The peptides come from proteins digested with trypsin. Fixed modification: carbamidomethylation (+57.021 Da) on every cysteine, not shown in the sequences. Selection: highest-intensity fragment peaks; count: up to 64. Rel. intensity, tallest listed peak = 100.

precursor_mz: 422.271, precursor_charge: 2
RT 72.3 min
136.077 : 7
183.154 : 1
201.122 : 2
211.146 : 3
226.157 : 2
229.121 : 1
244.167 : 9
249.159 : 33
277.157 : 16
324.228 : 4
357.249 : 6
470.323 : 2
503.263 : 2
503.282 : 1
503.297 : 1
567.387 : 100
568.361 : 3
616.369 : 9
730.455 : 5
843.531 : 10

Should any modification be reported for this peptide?
The answer is no.

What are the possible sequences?
LYPILPK
Confidence: very strong, 98%

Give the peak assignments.
imm. Y at 136.077; internal PI at 211.146; y2-H2O at 226.157; y2 at 244.167; a2 at 249.159; b2 at 277.157; internal PIL at 324.228; y3 at 357.249; y5 at 567.387; y6 at 730.455